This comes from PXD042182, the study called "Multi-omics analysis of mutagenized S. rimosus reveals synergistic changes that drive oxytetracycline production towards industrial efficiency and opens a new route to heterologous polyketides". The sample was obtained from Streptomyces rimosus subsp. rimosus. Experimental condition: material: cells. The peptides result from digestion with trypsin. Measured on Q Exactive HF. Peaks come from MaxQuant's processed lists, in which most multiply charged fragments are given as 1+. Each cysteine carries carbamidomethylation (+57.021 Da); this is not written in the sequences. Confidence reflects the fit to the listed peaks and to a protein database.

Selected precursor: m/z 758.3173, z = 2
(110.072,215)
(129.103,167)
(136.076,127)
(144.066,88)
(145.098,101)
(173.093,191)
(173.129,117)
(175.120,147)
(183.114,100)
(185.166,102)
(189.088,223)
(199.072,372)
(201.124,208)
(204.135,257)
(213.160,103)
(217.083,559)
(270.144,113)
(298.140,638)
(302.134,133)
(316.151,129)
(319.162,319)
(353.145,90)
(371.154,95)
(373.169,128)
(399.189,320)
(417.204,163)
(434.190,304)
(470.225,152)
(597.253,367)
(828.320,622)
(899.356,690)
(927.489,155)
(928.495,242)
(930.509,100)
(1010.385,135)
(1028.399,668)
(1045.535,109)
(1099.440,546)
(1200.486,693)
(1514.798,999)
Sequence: DTVTAEAACYDDGK, probability 99%
Mods: only the fixed ones
Formula: C61H94N16O27S
Monoisotopic mass: 1514.6195 Da
Cleavages seen: 10 of 13
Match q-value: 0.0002
Protein: Lipoprotein (SRIMR7_16040, A0ABY3Z2C1)
Taxon: Streptomyces rimosus
Interpreted peaks:
(110.072,215) = unknown
(129.103,167) = y1-H2O
(136.076,127) = immonium Y
(144.066,88) = unknown
(145.098,101) = TA-CO internal
(173.093,191) = TA internal
(173.129,117) = TV-CO internal
(175.120,147) = unknown
(183.114,100) = TV-H2O internal
(185.166,102) = unknown
(189.088,223) = a2
(199.072,372) = b2-H2O
(201.124,208) = TV internal
(204.135,257) = y2
(213.160,103) = unknown
(217.083,559) = b2
(270.144,113) = unknown
(298.140,638) = b3-H2O
(302.134,133) = y3-NH3
(316.151,129) = b3
(319.162,319) = y3
(353.145,90) = unknown
(371.154,95) = unknown
(373.169,128) = unknown
(399.189,320) = b4-H2O
(417.204,163) = unknown
(434.190,304) = y4
(470.225,152) = b5-H2O
(597.253,367) = y5
(828.320,622) = y7
(899.356,690) = y8
(927.489,155) = unknown
(928.495,242) = unknown
(930.509,100) = unknown
(1010.385,135) = y9-H2O
(1028.399,668) = y9
(1045.535,109) = unknown
(1099.440,546) = y10
(1200.486,693) = y11
(1514.798,999) = unknown